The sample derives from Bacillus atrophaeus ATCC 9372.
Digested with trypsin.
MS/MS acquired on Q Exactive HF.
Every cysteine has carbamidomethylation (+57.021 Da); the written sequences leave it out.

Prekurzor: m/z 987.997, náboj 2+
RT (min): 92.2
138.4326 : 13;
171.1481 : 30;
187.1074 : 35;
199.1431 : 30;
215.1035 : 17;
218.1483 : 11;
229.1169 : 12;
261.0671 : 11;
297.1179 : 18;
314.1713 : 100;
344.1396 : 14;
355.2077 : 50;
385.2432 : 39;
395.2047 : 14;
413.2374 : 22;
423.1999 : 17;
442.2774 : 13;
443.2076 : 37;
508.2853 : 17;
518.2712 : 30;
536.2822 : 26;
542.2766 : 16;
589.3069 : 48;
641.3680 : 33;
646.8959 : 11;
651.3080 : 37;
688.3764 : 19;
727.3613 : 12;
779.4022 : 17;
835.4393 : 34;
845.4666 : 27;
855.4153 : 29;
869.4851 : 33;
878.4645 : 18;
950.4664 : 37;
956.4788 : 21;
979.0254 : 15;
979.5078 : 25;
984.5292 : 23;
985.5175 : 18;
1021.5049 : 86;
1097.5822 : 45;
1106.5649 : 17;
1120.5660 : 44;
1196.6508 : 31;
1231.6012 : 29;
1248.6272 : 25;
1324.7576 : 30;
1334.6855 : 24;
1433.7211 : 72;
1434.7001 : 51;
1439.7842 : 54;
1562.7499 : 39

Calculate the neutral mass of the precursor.
In daltons, 1973.979, from (m/z − 1.00728) × 2.

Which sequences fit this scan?
VVDVEGQQVADFVAYHAK
Match probability: 99%

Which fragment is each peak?
m/z 171.15: a2
m/z 187.11: internal VD-CO
m/z 199.14: b2
m/z 215.10: internal VD
m/z 218.15: y2
m/z 229.12: internal VE
m/z 314.17: b3
m/z 355.21: y3
m/z 385.24: a4
m/z 413.24: b4
m/z 518.27: y4
m/z 542.28: b5
m/z 589.31: y5
m/z 688.38: y6
m/z 727.36: b7
m/z 835.44: y7
m/z 855.42: b8
m/z 950.47: y8
m/z 1021.50: y9
m/z 1120.57: y10
m/z 1231.60: y11-NH3
m/z 1248.63: y11
m/z 1433.72: y13
m/z 1562.75: y14

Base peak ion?
The annotation at m/z 314.1713 is b3, which stands for the first 3 residues (VVD), charge 1+.